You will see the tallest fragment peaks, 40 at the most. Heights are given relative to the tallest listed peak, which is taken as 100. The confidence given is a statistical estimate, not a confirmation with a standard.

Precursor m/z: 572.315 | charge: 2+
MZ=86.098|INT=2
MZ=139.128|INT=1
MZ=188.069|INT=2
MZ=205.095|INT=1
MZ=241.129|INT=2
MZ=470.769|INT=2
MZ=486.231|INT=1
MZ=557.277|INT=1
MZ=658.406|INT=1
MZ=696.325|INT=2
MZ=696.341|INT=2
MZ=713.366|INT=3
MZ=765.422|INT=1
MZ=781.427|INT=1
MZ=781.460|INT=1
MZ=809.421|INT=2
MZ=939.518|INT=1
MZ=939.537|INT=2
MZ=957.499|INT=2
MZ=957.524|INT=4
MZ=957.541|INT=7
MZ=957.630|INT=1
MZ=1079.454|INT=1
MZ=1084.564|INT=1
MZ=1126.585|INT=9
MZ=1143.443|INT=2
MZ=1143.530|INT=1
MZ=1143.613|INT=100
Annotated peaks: y1 = 205.095, y5 = 658.406, b4 = 486.231, b5 = 557.277, b6 = 713.366, b8 = 939.537, b6-NH3 = 696.341, b7-NH3 = 809.421, parent = 1143.613, immonium L/I = 86.098
Top candidate: REAEARLLW [90%]
Mods: none
Formula: C51H82N16O14
Theoretical neutral mass: 1142.6196 Da
Intensity explained: 74%
Protein: Sorting nexin-1 (SNX1, Q13596)
Residues: 431-439
Precursor neutral mass: 1142.615 Da
Order taken from the database: R1-E4

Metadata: Taxon: Homo sapiens. The sample: strain: LCL 721.220; material: B-lymphoblast cell line; genotype: HLA-B*44:05 W147A mutant with tapasin; extract: MHC class I immunoaffinity purified peptides, acid eluted; fraction: 3. Protease: none. Instrument = TripleTOF 5600.